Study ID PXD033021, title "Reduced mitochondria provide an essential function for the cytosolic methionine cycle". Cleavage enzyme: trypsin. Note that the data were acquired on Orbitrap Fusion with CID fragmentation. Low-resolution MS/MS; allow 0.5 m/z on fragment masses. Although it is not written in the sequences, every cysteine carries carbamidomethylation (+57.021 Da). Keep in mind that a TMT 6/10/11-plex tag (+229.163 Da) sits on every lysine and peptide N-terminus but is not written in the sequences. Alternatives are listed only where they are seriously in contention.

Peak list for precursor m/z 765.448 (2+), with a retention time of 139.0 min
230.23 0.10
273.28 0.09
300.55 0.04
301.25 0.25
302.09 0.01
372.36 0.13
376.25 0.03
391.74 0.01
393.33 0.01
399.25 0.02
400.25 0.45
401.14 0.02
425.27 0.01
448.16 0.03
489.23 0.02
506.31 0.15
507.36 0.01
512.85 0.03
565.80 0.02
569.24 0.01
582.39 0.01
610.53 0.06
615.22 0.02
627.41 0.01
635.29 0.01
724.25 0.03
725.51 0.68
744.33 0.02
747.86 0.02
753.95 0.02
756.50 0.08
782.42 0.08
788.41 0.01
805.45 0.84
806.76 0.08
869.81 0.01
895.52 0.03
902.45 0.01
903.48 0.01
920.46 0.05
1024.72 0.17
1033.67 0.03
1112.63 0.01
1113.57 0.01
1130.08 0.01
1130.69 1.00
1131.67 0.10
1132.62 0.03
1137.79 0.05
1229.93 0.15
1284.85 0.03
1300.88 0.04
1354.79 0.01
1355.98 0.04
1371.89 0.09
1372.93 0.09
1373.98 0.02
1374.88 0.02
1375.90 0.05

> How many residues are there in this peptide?
12 residues long.

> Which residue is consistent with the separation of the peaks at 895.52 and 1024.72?
The difference is 129.20, which corresponds to glutamate (E), residue mass 129.04.

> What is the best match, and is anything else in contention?
AVPIDGLELFAR (secure, 99%)

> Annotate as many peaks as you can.
1130.69 -> y10 | 805.45 -> y7 | 725.51 -> b5 | 400.25 -> b2 | 301.25 -> b1 | 1024.72 -> b8 | 506.31 -> y4 | 1229.93 -> y11 | 372.36 -> a2 | 1131.67 -> y10 M+1 | 273.28 -> a1 | 756.50 -> p-18^2 | 782.42 -> b6 | 610.53 -> b4 | 1137.79 -> b9 | 920.46 -> y8 | 1355.98 -> b11 | 1284.85 -> b10 | 376.25 -> y3-17 | 895.52 -> b7 | 1033.67 -> y9 | 401.14 -> b2 M+1 | 393.33 -> y3 | 507.36 -> y4 M+1

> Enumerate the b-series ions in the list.
b1, b2, b4, b5, b6, b7, b8, b9, b10 and b11.

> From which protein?
Sey1/RHD3-like three-helix bundle domain-containing protein (PAPYR_8143, A0ABQ8UDY4), residues 92 to 103.

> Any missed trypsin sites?
It has none.

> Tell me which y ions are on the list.
y3, y4, y7, y8, y9, y10 and y11.